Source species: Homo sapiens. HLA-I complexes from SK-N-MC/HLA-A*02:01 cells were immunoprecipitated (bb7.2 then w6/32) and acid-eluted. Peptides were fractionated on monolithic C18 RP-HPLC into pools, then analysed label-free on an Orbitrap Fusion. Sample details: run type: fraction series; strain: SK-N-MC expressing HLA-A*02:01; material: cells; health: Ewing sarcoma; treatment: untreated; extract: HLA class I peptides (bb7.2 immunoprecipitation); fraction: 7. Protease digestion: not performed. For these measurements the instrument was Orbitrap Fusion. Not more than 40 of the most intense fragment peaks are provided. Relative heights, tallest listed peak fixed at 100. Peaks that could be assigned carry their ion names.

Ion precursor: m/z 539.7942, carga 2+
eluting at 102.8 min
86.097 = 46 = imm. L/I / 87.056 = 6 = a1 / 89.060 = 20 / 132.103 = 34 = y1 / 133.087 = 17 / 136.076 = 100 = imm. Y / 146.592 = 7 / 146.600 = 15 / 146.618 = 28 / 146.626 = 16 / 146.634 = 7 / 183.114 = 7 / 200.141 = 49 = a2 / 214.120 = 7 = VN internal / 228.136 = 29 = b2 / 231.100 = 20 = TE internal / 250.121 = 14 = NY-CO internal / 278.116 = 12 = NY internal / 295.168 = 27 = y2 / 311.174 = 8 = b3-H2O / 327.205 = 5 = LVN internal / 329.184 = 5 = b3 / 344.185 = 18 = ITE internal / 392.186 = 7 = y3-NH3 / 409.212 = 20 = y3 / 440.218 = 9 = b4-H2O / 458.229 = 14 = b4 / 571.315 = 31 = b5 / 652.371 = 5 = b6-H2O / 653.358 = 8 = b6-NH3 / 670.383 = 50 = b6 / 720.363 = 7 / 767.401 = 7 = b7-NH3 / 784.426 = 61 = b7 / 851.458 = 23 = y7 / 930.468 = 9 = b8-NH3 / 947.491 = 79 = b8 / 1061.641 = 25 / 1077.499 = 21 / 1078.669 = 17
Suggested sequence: NITELVNYL (very high)
Chemical formula: C49H79N11O16
Calculated monoisotopic mass: 1077.5706 Da
Precursor mass error: +3.0 ppm
Observed mass: 1077.574 Da